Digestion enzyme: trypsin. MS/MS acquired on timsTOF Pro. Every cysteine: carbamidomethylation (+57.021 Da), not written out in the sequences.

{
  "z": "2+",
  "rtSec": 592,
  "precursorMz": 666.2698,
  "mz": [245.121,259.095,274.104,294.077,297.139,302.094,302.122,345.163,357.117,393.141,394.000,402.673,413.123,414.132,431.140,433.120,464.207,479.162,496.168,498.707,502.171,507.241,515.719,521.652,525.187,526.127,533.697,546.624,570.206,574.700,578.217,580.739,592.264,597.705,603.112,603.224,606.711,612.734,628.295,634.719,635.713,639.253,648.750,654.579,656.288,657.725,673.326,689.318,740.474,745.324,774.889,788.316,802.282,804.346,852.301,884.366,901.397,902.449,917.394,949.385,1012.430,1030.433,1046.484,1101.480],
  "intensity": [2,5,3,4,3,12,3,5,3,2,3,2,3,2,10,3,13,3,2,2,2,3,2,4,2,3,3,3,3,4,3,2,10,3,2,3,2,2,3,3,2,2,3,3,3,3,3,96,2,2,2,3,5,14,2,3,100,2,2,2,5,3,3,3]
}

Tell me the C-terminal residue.
Arginine, i.e. R.

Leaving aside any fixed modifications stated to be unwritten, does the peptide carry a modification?
No, there is none to report.

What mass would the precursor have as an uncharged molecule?
1330.525 Da. Working: subtract the proton mass 1.00728 from the m/z, then multiply by 2.

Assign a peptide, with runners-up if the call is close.
DGEEPDPQDSSR (99%)

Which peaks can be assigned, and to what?
464.21	y(4)
592.26	y(5)
689.32	y(6)
345.16	y(6)++
804.35	y(7)
402.67	y(7)++
901.40	y(8)
1030.43	y(9)
515.72	y(9)++
302.09	b(3)
431.14	b(4)
245.12	y(2)-NH3
884.37	y(8)-NH3
1012.43	y(9)-H2O
413.12	b(4)-H2O
274.10	a(3)

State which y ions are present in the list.
y4, y5, y6, y7, y8 and y9.